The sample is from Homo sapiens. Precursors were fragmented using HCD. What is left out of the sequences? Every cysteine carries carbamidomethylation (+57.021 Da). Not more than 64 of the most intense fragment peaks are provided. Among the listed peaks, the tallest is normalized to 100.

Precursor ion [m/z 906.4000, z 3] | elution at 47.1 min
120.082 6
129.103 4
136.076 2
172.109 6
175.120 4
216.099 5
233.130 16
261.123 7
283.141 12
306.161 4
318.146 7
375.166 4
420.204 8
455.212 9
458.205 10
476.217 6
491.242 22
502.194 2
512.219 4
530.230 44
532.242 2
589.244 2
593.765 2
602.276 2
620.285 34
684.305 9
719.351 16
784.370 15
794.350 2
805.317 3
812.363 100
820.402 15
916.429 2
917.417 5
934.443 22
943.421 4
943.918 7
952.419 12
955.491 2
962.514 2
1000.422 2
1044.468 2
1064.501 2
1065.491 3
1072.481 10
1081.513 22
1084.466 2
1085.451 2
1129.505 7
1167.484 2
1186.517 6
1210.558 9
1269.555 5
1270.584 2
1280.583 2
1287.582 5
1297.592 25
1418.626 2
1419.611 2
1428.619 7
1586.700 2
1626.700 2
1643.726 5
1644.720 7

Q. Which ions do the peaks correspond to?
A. 120.082: immonium F, 136.076: immonium Y, 175.120: y1, 216.099: int. NT, 233.130: int. PY-CO, 261.123: int. PY, 283.141: int. PGQ, 306.161: y2, 318.146: int. PYG, 375.166: int. PYGG, 420.204: y3, 476.217: int. PYGGT, 491.242: y4, 532.242: b5, 602.276: y5-H2O, 620.285: y5, 719.351: y6, 820.402: y7, 916.429: y8-H2O, 917.417: y8-NH3, 934.443: y8, 943.421: y17-H2O++, 943.918: y17-NH3++, 952.419: y17++, 1081.513: y9, 1210.558: y10, 1297.592: y11, 1428.619: y12, 1586.700: y14, 1626.700: y15-NH3, 1643.726: y15, 1644.720: y15 isotope

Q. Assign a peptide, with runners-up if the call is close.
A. MIEGTPGQPYGGTMSEFNTVEANMR 90%

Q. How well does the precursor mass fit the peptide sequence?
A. The expected m/z is 906.4050, making the error -5.5 ppm.